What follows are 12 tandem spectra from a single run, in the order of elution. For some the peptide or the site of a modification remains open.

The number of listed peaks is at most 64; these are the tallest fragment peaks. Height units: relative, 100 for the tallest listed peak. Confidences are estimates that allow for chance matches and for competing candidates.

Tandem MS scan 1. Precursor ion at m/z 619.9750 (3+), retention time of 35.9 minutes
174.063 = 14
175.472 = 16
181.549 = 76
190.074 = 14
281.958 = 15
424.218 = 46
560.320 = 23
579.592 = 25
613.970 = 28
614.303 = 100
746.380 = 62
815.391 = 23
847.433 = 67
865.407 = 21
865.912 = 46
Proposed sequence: KTGQAAGFSYTDANK(cam)NK
Confidence: outside chance, 30%
Next best: another sequence or form (favoured, 70%)
Assignments: 424.22 -> y7++, 560.32 -> y4+, 613.97 -> p-H2O+++, 614.30 -> p-NH3+++, 746.38 -> y6+, 847.43 -> y7+, 865.41 -> y16++

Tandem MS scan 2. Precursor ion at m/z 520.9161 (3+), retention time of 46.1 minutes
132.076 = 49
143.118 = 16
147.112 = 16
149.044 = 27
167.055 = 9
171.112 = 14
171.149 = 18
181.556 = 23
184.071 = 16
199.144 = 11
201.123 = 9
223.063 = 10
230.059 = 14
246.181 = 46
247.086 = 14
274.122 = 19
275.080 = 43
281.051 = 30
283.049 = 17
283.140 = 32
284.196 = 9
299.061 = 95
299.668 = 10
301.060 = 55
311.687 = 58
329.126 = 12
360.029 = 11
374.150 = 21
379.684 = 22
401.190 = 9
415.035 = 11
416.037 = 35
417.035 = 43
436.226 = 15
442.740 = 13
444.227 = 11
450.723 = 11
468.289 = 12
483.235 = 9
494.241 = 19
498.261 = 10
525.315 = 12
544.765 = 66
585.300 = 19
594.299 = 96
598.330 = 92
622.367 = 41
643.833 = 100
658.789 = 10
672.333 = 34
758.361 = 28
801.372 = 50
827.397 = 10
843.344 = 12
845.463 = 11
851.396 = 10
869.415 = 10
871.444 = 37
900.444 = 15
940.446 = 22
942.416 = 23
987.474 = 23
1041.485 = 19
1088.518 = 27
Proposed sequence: (cam)-GC(cam)VVTSVESSHDVK
Confidence: probable, 85%
Next best: another sequence or form (outside chance, 15%)
Modifications: carbamidomethylation on the N-terminus and carbamidomethylation on C2; Calculated mass: 1559.7250 Da; Protein: Pleckstrin (Plek, Q9JHK5); Residues: 294-307
Assignments: 147.11 -> y1+, 246.18 -> y2+, 247.09 -> a2+, 275.08 -> b2+, 374.15 -> b3+, 401.19 -> y7++, 450.72 -> y8++, 494.24 -> y9++, 544.77 -> y10++, 585.30 -> y5+, 594.30 -> y11++, 643.83 -> y12++, 672.33 -> y6+, 801.37 -> y7+, 900.44 -> y8+, 987.47 -> y9+, 1088.52 -> y10+

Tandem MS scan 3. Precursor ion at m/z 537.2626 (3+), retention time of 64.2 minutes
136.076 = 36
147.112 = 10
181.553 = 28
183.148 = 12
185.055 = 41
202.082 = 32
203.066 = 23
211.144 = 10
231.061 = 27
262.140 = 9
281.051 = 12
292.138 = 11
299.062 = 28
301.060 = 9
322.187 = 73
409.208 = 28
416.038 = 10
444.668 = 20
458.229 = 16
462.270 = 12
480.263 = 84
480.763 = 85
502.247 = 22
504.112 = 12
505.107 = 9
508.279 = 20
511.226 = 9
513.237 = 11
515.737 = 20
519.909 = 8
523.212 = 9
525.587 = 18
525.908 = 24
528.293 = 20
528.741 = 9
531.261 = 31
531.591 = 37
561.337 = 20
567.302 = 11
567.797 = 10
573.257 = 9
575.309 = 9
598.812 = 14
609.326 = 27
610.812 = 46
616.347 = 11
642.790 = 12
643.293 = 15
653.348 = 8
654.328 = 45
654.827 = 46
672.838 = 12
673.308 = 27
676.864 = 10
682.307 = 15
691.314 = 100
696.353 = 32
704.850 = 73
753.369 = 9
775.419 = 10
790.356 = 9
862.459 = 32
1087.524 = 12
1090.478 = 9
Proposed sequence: SNTSSTVWGRPDFR
Confidence: probable, 90%
Next best: none
Modifications: none; Calculated mass: 1608.7645 Da; Protein: Cis-aconitate decarboxylase (Acod1, P54987); Residues: 62-75; Termini: one end was not made by the enzyme
Assignments: 185.06 -> b2-NH3+, 202.08 -> b2+, 322.19 -> y2+, 458.23 -> y7-H2O++, 531.26 -> p-H2O+++, 531.59 -> p-NH3+++, 610.81 -> y10++, 654.33 -> y11++, 654.83 -> y11++ 13C, 704.85 -> y12++

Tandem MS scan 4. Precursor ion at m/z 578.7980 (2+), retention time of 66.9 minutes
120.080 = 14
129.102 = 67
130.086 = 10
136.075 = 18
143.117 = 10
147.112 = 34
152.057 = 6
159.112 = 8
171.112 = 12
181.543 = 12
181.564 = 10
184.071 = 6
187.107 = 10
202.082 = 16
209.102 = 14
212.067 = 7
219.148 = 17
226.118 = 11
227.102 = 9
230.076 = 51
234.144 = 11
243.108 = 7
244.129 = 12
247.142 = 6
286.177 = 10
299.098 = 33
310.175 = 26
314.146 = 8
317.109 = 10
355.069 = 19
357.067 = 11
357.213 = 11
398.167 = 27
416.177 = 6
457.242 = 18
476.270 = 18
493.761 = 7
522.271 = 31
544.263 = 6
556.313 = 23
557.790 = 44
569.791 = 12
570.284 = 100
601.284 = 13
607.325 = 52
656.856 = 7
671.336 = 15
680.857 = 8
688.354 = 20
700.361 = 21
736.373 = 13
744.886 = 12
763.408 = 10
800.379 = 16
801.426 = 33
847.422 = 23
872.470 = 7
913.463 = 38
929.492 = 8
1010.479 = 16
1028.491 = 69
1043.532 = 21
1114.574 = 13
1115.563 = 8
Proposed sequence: KDIEDVFYK
Confidence: secure, 99%
Next best: none
Modifications: none; Calculated mass: 1155.5812 Da; Protein: Serine/arginine-rich splicing factor 1 (Srsf1, Q6PDM2); Residues: 30-38; Termini: one end was not made by the enzyme
Assignments: 120.08 -> imm. F, 129.10 -> y1-H2O+, 130.09 -> y1-NH3+, 136.08 -> imm. Y, 147.11 -> y1+, 219.15 -> int VF-CO, 226.12 -> b2-H2O+, 227.10 -> b2-NH3+, 244.13 -> b2+, 247.14 -> int VF, 310.18 -> y2+, 357.21 -> b3+, 457.24 -> y3+, 556.31 -> y4+, 569.79 -> p-H2O++, 570.28 -> p-NH3++, 601.28 -> b5+, 671.34 -> y5+, 800.38 -> y6+, 847.42 -> b7+, 913.46 -> y7+, 1010.48 -> b8+, 1028.49 -> y8+

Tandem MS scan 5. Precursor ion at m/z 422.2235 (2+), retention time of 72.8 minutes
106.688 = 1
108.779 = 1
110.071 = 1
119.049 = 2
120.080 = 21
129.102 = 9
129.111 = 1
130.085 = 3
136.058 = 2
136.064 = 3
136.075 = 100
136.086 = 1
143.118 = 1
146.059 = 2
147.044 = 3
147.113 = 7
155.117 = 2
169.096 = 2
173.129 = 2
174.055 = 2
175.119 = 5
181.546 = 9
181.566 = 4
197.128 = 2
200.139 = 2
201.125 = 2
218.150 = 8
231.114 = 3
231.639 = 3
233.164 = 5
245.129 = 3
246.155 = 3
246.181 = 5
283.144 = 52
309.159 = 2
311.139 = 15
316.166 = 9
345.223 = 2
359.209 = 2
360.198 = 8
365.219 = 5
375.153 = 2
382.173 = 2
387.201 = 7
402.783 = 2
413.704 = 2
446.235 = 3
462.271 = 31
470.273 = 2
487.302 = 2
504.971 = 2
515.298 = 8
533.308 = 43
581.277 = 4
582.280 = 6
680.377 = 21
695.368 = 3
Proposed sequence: YFAPFAK
Confidence: secure, 99%
Next best: none
Modifications: none; Calculated mass: 842.4327 Da; Protein: E3 ubiquitin-protein ligase RNF213 (Rnf213, E9Q555); Residues: 2892-2898; Termini: one end was not made by the enzyme
Assignments: 120.08 -> imm. F, 129.10 -> y1-H2O+, 130.09 -> y1-NH3+, 136.08 -> imm. Y, 147.11 -> y1+, 169.10 -> int AP, 200.14 -> y2-H2O+, 201.13 -> y2-NH3+, 218.15 -> y2+, 231.64 -> y4++, 245.13 -> int PF, 283.14 -> a2+, 311.14 -> b2+, 316.17 -> int FAP, 365.22 -> y3+, 382.17 -> b3+, 387.20 -> int APFA, 462.27 -> y4+, 533.31 -> y5+, 680.38 -> y6+

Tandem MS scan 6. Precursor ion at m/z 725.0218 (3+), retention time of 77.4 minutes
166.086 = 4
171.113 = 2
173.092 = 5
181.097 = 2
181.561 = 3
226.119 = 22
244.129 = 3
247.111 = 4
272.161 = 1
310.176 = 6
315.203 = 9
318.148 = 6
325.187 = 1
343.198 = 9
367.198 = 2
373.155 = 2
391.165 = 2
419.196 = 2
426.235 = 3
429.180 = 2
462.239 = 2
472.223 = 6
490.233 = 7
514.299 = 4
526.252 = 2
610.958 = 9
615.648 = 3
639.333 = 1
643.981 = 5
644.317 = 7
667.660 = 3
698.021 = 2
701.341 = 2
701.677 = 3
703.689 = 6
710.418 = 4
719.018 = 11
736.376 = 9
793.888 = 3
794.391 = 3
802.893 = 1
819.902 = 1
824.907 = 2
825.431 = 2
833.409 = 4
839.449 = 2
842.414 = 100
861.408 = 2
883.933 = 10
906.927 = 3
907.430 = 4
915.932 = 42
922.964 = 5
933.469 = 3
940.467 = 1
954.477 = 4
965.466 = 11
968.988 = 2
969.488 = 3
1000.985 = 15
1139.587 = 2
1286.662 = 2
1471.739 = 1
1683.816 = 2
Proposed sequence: ATAVM(ox)PDGQFK(cam)DISLSEYK
Confidence: favoured, 75%
Next best: another sequence or form (outside chance, 25%)
Assignments: 171.11 -> int AV, 173.09 -> b2+, 226.12 -> b3-H2O+, 244.13 -> b3+, 247.11 -> int VM(ox), 272.16 -> int TAV, 310.18 -> y2+, 315.20 -> a4+, 318.15 -> int AVM(ox), 325.19 -> b4-H2O+, 343.20 -> b4+, 419.20 -> int TAVM(ox), 426.24 -> b5-CH4SO+, 462.24 -> a5+, 472.22 -> b5-H2O+, 490.23 -> b5+, 526.25 -> y4+, 639.33 -> y5+, 643.98 -> y16+++, 644.32 -> y16+++ 13C, 667.66 -> y17+++, 701.34 -> y18+++, 701.68 -> y18+++ 13C, 703.69 -> p-CH4SO+++, 719.02 -> p-H2O+++, 736.38 -> y12++, 793.89 -> y13++, 794.39 -> y13++ 13C, 833.41 -> y14-H2O++, 839.45 -> y7+, 842.41 -> y14++, 883.93 -> y15-CH4SO++, 906.93 -> y15-H2O++, 907.43 -> y15-H2O++ 13C, 915.93 -> y15++, 933.47 -> y16-CH4SO++, 954.48 -> y8+, 965.47 -> y16++, 968.99 -> y17-CH4SO++, 969.49 -> y17-CH4SO++ 13C, 1000.99 -> y17++, 1139.59 -> y9+, 1286.66 -> y10+, 1471.74 -> y12+, 1683.82 -> y14+

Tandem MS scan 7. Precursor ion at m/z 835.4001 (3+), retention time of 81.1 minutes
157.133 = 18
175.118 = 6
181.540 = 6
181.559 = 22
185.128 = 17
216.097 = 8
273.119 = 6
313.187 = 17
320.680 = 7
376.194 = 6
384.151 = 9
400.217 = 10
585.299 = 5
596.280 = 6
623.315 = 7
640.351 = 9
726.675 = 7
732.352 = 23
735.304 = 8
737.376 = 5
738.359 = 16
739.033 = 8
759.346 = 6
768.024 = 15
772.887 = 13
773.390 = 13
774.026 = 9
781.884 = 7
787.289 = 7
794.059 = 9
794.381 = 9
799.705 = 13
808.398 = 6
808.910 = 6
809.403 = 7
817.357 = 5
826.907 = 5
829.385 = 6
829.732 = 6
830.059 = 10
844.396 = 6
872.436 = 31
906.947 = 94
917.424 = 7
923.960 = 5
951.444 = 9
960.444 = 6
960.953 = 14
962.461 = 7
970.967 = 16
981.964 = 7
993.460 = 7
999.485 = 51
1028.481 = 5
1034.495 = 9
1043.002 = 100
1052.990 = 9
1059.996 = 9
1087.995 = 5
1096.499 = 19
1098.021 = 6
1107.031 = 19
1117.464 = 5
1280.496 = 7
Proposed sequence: unidentified

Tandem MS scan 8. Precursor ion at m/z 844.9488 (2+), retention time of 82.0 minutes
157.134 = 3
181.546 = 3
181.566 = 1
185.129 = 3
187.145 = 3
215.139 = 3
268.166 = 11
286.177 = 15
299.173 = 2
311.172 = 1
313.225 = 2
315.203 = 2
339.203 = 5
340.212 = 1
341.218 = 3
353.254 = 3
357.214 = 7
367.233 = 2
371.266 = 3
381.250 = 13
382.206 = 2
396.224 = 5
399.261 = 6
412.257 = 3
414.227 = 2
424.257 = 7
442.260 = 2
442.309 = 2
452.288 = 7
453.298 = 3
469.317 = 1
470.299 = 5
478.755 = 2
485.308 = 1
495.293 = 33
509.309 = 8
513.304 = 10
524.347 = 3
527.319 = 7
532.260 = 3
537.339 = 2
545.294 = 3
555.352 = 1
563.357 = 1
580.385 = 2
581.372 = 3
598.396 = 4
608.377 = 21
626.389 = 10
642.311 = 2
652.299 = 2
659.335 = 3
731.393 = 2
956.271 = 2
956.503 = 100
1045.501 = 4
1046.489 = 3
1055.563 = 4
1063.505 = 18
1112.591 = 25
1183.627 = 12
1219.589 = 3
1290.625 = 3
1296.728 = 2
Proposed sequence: unknown

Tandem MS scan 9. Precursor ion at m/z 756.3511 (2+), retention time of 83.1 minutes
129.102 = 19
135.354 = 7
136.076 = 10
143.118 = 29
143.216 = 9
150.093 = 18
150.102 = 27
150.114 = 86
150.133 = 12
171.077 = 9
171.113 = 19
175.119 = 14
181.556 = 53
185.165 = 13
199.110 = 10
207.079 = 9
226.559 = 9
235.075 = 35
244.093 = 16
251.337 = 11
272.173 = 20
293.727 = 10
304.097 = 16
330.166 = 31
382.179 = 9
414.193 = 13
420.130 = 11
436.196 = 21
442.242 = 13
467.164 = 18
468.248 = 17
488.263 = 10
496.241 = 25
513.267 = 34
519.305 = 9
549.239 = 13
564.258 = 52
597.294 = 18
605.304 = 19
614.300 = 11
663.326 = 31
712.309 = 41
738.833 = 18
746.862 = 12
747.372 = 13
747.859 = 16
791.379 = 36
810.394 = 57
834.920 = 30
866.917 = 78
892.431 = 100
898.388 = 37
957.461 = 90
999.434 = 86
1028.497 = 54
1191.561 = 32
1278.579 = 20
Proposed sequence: GLENVTWYTC(cam)P(ox)R
Confidence: uncertain, 55%
Next best: another sequence or form (uncertain, 45%)
Assignments: 136.08 -> imm. Y, 143.12 -> a2+, 171.11 -> b2+, 175.12 -> y1+, 414.19 -> b4+, 496.24 -> b5-NH3+, 513.27 -> b5+, 549.24 -> y4+, 712.31 -> y5+, 898.39 -> y6+, 999.43 -> y7+

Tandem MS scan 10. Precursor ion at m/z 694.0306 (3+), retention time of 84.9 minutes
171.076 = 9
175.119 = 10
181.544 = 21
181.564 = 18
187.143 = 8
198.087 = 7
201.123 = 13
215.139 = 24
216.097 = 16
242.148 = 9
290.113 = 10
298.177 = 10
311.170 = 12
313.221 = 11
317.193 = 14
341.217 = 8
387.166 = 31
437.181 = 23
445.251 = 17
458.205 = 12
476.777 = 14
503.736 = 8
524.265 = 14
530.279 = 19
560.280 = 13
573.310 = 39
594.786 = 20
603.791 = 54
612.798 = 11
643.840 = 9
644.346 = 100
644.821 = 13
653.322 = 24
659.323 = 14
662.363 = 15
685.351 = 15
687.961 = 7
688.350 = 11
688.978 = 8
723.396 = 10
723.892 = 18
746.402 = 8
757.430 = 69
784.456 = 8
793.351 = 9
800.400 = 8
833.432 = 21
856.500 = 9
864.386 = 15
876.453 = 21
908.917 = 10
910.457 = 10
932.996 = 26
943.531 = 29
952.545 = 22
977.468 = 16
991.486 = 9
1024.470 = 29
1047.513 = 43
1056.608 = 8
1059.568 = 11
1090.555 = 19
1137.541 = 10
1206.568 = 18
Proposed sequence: (cam)-GTLSDEHAGVISVLAQQAAR
Confidence: favoured, 70%
Next best: another sequence or form (outside chance, 30%)
Assignments: 175.12 -> y1+, 187.14 -> int TL-CO, 198.09 -> b2-H2O+, 201.12 -> int LS, 215.14 -> int TL, 216.10 -> b2+, 311.17 -> b3-H2O+, 317.19 -> y3+, 341.22 -> int AGVI, 445.25 -> y4+, 503.74 -> b10-H2O++, 560.28 -> b11-H2O++, 573.31 -> y5+, 603.79 -> b12-H2O++, 612.80 -> b12++, 644.35 -> y6+, 653.32 -> b13-H2O++, 688.35 -> p-NH3+++, 757.43 -> y7+, 856.50 -> y8+, 876.45 -> y17++, 933.00 -> y18++, 943.53 -> y9+, 1024.47 -> b10+, 1056.61 -> y10+, 1137.54 -> b11+, 1206.57 -> b12-H2O+

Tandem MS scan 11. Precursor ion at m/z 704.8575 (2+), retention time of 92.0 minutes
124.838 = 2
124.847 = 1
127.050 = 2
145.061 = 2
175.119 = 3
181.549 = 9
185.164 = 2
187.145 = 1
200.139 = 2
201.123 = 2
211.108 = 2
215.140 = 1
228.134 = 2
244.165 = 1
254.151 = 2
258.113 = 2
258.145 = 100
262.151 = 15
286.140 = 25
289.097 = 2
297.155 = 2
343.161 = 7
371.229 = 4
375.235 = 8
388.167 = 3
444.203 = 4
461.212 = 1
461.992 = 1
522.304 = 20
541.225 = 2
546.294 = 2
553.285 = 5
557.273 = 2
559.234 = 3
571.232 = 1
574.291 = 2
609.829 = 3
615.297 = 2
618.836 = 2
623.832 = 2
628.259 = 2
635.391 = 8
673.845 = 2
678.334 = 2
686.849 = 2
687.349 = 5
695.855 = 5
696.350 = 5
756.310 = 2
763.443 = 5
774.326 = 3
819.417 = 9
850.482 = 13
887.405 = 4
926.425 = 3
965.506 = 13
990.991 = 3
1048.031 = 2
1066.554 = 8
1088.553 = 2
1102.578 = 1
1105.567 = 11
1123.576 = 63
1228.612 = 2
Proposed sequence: (cam)-DLGTDSQIFISR
Confidence: uncertain, 50%
Next best: D(cam)LGTDSQIFISR (uncertain, 40%); another sequence or form (outside chance, 10%)
Protein: Rab GDP dissociation inhibitor beta (Gdi2, Q61598); Residues: 391-402
Assignments (best match): 145.06 -> a1+, 175.12 -> y1+, 201.12 -> int IS, 258.15 -> a2+, 262.15 -> y2+, 286.14 -> b2+, 343.16 -> b3+, 375.24 -> y3+, 522.30 -> y4+, 541.23 -> b5-H2O+, 553.29 -> y10-H2O++, 559.23 -> b5+, 609.83 -> y11-H2O++, 618.84 -> y11++, 628.26 -> b6-H2O+, 635.39 -> y5+, 695.86 -> p-H2O++, 696.35 -> p-NH3++, 756.31 -> b7-H2O+, 763.44 -> y6+, 774.33 -> b7+, 850.48 -> y7+, 887.41 -> b8+, 965.51 -> y8+, 1066.55 -> y9+, 1105.57 -> y10-H2O+, 1123.58 -> y10+

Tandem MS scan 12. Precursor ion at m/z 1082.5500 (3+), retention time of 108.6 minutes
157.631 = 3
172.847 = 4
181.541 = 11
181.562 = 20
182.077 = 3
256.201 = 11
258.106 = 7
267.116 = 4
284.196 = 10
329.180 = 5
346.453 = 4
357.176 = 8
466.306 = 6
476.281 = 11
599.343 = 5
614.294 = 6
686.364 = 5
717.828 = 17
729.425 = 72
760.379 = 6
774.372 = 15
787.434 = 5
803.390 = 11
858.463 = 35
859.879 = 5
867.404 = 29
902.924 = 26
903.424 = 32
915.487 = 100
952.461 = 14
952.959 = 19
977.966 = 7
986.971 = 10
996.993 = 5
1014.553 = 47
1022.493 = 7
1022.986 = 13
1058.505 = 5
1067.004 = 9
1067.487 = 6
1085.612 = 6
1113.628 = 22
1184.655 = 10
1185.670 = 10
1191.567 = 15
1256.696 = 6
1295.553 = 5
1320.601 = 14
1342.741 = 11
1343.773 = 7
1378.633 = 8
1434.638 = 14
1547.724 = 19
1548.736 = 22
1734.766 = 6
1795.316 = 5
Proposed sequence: (cam)-ILTVEDHYYEGGIGEAVSAAVVGEPGVTVTR
Confidence: uncertain, 45%
Next best: another sequence or form (uncertain, 55%)
Assignments: 256.20 -> a2+, 258.11 -> int GEA, 284.20 -> b2+, 329.18 -> int AVSA, 357.18 -> int EGGI, 466.31 -> b4-H2O+, 476.28 -> y4+, 717.83 -> b12++, 729.43 -> y7+, 774.37 -> b13++, 858.46 -> y8+, 867.40 -> b15++, 902.92 -> b16++, 903.42 -> b16++ 13C, 915.49 -> y9+, 952.46 -> b17++, 952.96 -> b17++ 13C, 986.97 -> b18-H2O++, 1014.55 -> y10+, 1022.49 -> b19-H2O++, 1022.99 -> b19-H2O++ 13C, 1067.00 -> b20++, 1113.63 -> y11+, 1184.66 -> y12+, 1191.57 -> b9+, 1320.60 -> b10+, 1342.74 -> y14+, 1434.64 -> b12+, 1547.72 -> b13+, 1548.74 -> b13+ 13C

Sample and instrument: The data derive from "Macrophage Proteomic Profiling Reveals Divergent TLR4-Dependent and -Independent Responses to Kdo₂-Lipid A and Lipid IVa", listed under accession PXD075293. The sample was sourced from Mus musculus. Immortalized mouse bone-marrow-derived macrophages were stimulated with hexa-acylated Kdo2-lipid A or tetra-acylated lipid IVa extracellularly, by transfection, or by Pam3CSK4 priming followed by transfection (non-canonical inflammasome stimulation), and profiled by label-free proteomics. These runs are a pilot comparing acyloxyacyl hydrolase (AOAH) knockout and wild-type macrophages under double stimulation with Kdo2-lipid A. Experimental condition: strain: immortalized bone-marrow-derived macrophages (iBMDM); material: cells; genotype: wild type; treatment: Pam3CSK4 priming then transfected Kdo2-lipid A (double stimulation); time: 6 h priming then 24 h transfection. Peptides were produced with trypsin as the protease. Instrument and fragmentation method: LTQ Orbitrap Elite, HCD.